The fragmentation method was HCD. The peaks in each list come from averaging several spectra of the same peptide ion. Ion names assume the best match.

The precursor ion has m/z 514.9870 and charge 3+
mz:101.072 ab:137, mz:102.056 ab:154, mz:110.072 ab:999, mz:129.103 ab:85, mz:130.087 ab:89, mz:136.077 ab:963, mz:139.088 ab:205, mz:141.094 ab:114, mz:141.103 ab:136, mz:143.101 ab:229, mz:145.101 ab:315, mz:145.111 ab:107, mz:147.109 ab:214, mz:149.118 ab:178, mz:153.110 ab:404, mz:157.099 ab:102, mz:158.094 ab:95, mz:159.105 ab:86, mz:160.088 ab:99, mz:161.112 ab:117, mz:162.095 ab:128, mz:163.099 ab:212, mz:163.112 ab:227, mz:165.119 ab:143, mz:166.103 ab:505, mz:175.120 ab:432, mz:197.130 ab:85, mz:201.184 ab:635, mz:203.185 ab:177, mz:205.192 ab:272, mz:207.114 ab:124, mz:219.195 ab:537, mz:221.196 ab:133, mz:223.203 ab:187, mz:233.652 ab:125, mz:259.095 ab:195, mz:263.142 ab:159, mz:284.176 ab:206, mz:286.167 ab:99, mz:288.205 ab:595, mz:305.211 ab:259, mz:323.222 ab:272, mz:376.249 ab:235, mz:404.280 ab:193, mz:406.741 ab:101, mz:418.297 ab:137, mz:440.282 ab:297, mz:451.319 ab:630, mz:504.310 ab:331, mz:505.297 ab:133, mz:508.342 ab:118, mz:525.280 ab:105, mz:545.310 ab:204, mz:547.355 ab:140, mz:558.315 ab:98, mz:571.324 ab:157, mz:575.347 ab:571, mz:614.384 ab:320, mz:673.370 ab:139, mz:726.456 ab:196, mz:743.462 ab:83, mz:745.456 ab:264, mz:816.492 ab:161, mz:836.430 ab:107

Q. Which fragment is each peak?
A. y1 (451.319) | y2 (614.384) | b1 (376.249) | b3 (504.310) | b4 (575.347) | b6 (745.456) | b7 (816.492) | a4 (547.355) | Y immonium (136.077) | cleaved tag (305.211)

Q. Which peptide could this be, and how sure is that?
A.
1. [iTRAQ8plex]-AAGAIGALYK[iTRAQ8plex]	confident, 99%

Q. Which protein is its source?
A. L-serine dehydratase 1 (sdaA, P16095), residues 318 to 327; number of other genes with the same peptide: 1.